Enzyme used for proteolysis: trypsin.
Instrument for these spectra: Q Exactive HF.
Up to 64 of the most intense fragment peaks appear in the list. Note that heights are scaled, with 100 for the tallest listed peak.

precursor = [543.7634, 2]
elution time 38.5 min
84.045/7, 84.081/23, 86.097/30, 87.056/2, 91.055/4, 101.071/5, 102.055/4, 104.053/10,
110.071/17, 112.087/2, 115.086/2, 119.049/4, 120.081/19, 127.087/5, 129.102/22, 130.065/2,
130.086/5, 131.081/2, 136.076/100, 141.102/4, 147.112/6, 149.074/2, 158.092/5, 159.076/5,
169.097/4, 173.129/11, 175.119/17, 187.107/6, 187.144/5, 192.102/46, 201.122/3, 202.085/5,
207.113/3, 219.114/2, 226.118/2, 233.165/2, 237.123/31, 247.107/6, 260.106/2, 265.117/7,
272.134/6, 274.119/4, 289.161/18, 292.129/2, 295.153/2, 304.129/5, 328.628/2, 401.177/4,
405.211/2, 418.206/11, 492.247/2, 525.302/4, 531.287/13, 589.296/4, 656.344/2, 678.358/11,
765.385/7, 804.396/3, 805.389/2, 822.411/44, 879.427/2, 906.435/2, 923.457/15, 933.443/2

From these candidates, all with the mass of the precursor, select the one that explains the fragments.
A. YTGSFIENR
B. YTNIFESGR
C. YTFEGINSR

The answer is A. b and y ions matched in the spectrum: 9 for A, 5 for B and 4 for C.

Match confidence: confident, 99%
Interpreted peaks:
  175.119 y1 +R
  289.161 y2 +N
  418.206 y3 +E
  531.287 y4 +I
  678.358 y5 +F
  765.385 y6 +S
  822.411 y7 +G
  923.457 y8 +T
  265.117 b2 +YT
  158.092 y1-NH3
  272.134 y2-NH3
  401.177 y3-NH3
  804.396 y7-H2O
  805.389 y7-NH3
  906.435 y8-NH3
  247.107 b2-H2O
  304.129 b3-H2O
  237.123 a2
  131.081 internal-TG-CO
  159.076 internal-TG
  274.119 internal-GSF-H2O
  292.129 internal-GSF
  405.211 internal-GSFI
  84.045 imm E-H2O
  86.097 imm L/I
  87.056 imm N
  102.055 imm E
  112.087 imm R-NH3
  120.081 imm F
  136.076 imm Y